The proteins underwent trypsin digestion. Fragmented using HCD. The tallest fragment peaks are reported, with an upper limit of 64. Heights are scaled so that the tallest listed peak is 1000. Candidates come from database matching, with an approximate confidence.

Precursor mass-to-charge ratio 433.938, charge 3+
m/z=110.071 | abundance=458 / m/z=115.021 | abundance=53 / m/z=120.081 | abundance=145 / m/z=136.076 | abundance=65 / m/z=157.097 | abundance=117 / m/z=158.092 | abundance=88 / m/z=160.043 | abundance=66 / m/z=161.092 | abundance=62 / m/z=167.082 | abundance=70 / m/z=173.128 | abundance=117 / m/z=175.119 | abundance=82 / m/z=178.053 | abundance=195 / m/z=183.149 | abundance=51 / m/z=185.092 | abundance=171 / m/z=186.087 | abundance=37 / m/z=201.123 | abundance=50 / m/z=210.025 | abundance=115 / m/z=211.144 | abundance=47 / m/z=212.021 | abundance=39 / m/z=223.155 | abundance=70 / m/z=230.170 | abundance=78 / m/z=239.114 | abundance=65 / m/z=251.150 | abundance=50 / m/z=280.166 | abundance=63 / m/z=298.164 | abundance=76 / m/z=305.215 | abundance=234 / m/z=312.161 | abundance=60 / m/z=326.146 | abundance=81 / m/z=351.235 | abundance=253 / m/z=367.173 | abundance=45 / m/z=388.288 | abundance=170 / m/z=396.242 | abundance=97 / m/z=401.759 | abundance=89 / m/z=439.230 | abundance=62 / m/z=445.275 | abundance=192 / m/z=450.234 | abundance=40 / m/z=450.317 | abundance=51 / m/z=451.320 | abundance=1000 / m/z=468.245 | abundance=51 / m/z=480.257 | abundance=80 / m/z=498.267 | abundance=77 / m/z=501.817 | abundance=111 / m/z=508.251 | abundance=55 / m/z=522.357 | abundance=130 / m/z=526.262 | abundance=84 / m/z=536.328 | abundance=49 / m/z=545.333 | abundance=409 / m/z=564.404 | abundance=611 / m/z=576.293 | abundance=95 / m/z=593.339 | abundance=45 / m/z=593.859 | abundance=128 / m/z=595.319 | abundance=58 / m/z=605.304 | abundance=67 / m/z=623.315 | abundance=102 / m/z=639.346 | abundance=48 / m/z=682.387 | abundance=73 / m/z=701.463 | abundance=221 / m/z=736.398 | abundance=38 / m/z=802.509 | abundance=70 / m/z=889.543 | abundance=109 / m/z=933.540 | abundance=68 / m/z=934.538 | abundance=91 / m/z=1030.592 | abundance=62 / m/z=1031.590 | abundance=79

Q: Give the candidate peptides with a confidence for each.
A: IPSISTHIK(tmtpro) - very strong, 99%

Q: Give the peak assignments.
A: y1 at 451.320, y2 at 564.404, y3 at 701.463, y3^2+ at 351.235, y4 at 802.509, y4^2+ at 401.759, y5 at 889.543, y5^2+ at 445.275, y6^2+ at 501.817, y7^2+ at 545.333, y8^2+ at 593.859, y8^3+ at 396.242, b2 at 211.144, b7 at 736.398, y7-H2O^2+ at 536.328, b3-H2O at 280.166, a2 at 183.149, int. PS-CO at 157.097, int. PS-H2O at 167.082, int. SI-CO at 173.128, int. PS at 185.092, int. SI at 201.123, int. HI-CO at 223.155, int. TH at 239.114, int. HI at 251.150, int. STH at 326.146, int. ISTH at 439.230, int. PSISTH at 623.315, immonium H at 110.071, intact tag at 305.215